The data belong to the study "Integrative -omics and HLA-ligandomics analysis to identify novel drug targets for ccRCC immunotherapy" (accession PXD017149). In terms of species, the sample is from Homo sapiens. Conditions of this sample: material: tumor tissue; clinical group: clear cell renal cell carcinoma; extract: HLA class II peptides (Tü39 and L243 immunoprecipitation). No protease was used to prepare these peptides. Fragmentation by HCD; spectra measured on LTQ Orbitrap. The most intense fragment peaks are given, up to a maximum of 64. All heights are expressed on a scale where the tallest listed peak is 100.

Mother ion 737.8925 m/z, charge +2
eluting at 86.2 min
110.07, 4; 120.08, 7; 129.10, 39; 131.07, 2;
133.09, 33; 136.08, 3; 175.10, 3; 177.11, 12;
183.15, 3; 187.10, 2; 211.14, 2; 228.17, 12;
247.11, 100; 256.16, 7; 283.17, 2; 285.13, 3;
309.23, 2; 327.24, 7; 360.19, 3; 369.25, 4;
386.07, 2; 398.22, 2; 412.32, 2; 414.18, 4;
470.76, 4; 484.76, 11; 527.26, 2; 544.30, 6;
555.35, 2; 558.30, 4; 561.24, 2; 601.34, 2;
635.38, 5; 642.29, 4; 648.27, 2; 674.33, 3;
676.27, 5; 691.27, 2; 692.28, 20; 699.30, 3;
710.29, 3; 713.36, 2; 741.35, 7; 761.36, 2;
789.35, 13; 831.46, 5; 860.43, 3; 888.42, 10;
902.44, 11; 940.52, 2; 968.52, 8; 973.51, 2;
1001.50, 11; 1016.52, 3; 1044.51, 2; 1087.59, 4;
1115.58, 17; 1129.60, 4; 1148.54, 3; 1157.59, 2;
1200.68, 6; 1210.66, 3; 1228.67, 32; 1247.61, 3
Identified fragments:
y2+ +PM 247.11
y3+ +L 360.19
y9+ 1148.54
y10+ +V 1247.61
b2+ +VK 228.17
b3+ +V 327.24
b5+ +LD 555.35
b7+ +FE 831.46
b8+ +H 968.52
b8++ 484.76
b9+ +F 1115.58
b9++ 558.30
b10+ +L 1228.67
b2-NH3+ 211.14
b3-H2O+ 309.23
b10-H2O+ 1210.66
a8+ 940.52
a9+ 1087.59
a10+ 1200.68
internal HF 285.13
internal HFL 398.22
internal FEH 414.18
internal EHFL 527.26
internal FEHF 561.24
imm H 110.07
imm F 120.08
Assignment: VKVLDFEHFLPM
Assignment confidence: 0.99
Modified residues: none
Formula: C71H107N15O17S
Precursor mass error: +1.0 ppm
Matched intensity: 51%
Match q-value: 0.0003
Protein match: Myosin light polypeptide 6 (MYL6, P60660)
Location: 62-73
Taxon: Homo sapiens
Precursor neutral mass: 1473.770 Da
Residues whose order the peaks leave open: V1-K2, L4-D5, F6-E7, P11-M12